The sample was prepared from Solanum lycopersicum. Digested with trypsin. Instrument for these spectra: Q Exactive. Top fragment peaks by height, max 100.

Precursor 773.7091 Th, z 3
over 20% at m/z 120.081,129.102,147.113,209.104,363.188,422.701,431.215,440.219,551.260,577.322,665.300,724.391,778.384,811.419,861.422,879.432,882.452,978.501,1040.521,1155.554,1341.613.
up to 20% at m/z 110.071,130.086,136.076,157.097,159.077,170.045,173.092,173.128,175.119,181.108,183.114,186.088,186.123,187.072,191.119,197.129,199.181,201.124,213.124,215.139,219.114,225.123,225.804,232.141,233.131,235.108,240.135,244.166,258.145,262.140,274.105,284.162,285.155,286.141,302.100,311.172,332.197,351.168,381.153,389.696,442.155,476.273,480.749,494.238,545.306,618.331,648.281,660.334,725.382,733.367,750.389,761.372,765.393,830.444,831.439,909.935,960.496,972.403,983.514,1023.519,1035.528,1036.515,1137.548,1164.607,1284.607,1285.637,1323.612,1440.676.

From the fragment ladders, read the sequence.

Neutral precursor mass: 2318.105 Da, from m/z 773.7091 at charge 3+.

y ladder, starting at 19.018 for water plus a proton, read from the C-terminus:
y1 147.113: +128.095 = K
y2 262.140: +115.027 = D
y3 363.188: +101.048 = T
y4 476.273: +113.085 = L/I
y5 577.322: +101.049 = T
y6 724.391: +147.069 = F
y7 811.419: +87.028 = S
y8 882.452: +71.033 = A
y9 983.514: +101.062 = T
y10 1040.521: +57.007 = G
y11 1155.554: +115.033 = D
y12 1284.607: +129.053 = E
y13 1341.613: +57.006 = G
y14 1440.676: +99.063 = V
Interval from the last y ion to the full peptide (MH+): 878.44 = a gap (residues unknown)

The b ladder begins at 1.007 (a proton) and is read from the N-terminus:
b2 209.104: +208.097 = a gap that may be A + H (this step gives no order)
b4 381.153: +172.049 = a gap that may be D + G (this step gives no order)
b5 494.238: +113.085 = L/I
b6 551.260: +57.022 = G
b7 665.300: +114.040 = N
b8 778.384: +113.084 = L/I
b9 879.432: +101.048 = T
b10 978.501: +99.069 = V
b11 1035.528: +57.027 = G

The steps fix <gap 208.097><gap 172.049>LGNLTVGEDGTASFTLTDK, where a mass stands for residues that they leave open. Read L as L or I.

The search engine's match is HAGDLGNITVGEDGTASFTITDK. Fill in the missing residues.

HA weighs 208.096, for the gap of 208.097.
GD weighs 172.048, for the gap of 172.049.
The whole peptide comes to 2318.103 Da, against 2318.105 measured.

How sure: 99%
Ions assigned: 147.113 is y1 +K, 262.140 is y2 +D, 363.188 is y3 +T, 476.273 is y4 +I, 577.322 is y5 +T, 724.391 is y6 +F, 811.419 is y7 +S, 882.452 is y8 +A, 983.514 is y9 +T, 1040.521 is y10 +G, 1155.554 is y11 +D, 1284.607 is y12 +E, 1341.613 is y13 +G, 1440.676 is y14 +V, 209.104 is b2 +HA, 381.153 is b4 +GD, 494.238 is b5 +L, 551.260 is b6 +G, 665.300 is b7 +N, 778.384 is b8 +I, 389.696 is b8 2+, 879.432 is b9 +T, 440.219 is b9 2+, 978.501 is b10 +V, 1035.528 is b11 +G, 129.102 is y1-H2O, 130.086 is y1-NH3, 173.092 is y3-H2O 2+, 1137.548 is y11-H2O, 1323.612 is y13-H2O, 648.281 is b7-NH3, 861.422 is b9-H2O, 431.215 is b9-H2O 2+, 960.496 is b10-H2O, 480.749 is b10-H2O 2+, 181.108 is a2, 750.389 is a8, 157.097 is internal-VG, 159.077 is internal-GT, 173.128 is internal-TV-CO, 183.114 is internal-TV-H2O, 187.072 is internal-GE, 197.129 is internal-IT-H2O, 201.124 is internal-TV, 215.139 is internal-IT, 235.108 is internal-SF, 240.135 is internal-TVG-H2O, 258.145 is internal-TVG, 274.105 is internal-DGT, 285.155 is internal-LGN, 286.141 is internal-GDL, 302.100 is internal-GED, 110.071 is H immonium, 120.081 is F immonium